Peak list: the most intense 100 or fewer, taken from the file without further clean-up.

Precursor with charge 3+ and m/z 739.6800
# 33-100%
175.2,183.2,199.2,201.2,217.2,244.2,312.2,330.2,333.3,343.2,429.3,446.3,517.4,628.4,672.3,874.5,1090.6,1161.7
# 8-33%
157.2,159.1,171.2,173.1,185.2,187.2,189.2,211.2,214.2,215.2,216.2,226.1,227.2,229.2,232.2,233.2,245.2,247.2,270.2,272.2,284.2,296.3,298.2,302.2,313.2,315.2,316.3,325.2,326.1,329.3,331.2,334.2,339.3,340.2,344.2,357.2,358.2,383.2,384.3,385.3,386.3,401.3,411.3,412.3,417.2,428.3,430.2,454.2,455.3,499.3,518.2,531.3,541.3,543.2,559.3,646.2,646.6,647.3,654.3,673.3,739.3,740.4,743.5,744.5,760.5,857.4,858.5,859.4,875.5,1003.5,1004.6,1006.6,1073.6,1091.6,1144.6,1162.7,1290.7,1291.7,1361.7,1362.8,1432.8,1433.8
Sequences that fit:
  (+42.01)-ASEVNEIAAEASENNEAITGR [99%]
Mods: acetylation on the N-terminus
Molecular formula: C89H145N27O39
Precursor mass error: -0.5 ppm
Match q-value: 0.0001
Protein: Minor histocompatibility antigen H13 (409870, A0A7M7H0N1)
Organism: Apis mellifera
Precursor neutral mass: 2216.018 Da
Residues whose order the peaks leave open: A1-S2, E6-I7, N15-E16
Assigned peaks:
- 175.2: y(1)
- 232.2: y(2)
- 333.3: y(3)
- 446.3: y(4)
- 517.4: y(5)
- 760.5: y(7)
- 874.5: y(8)
- 1003.5: y(9)
- 1090.6: y(10)
- 1161.7: y(11)
- 1290.7: y(12)
- 1361.7: y(13)
- 1432.8: y(14)
- 201.2: b(2)
- 330.2: b(3)
- 429.3: b(4)
- 543.2: b(5)
- 157.2: y(1)-H2O
- 214.2: y(2)-H2O
- 316.3: y(3)-NH3
- 499.3: y(5)-H2O
- 628.4: y(6)-H2O
- 743.5: y(7)-NH3
- 1073.6: y(10)-NH3
- 1144.6: y(11)-NH3
- 183.2: b(2)-H2O
- 312.2: b(3)-H2O
- 411.3: b(4)-H2O
- 654.3: b(6)-H2O
- 173.1: a(2)
- 302.2: a(3)
- 401.3: a(4)
- 215.2: y(2)-NH3 or b(4) 2+
- 672.3: b(6) or b(13) 2+
- 430.2: b(4) iso1
- 518.2: y(5) iso1
- 875.5: y(8) iso1
- 1004.6: y(9) iso1
- 1091.6: y(10) iso1
- 1162.7: y(11) iso1
- 1291.7: y(12) iso1
- 1362.8: y(13) iso1
- 1433.8: y(14) iso1

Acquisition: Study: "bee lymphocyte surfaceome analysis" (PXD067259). Sample origin: Apis mellifera. Sample conditions: material: hemocytes; extract: cell-surface tryptic shaving peptides. Cleavage enzyme: trypsin. Which instrument and fragmentation? Orbitrap Exploris 240 and HCD. Fragment masses are of low resolution, good to about 0.5 m/z.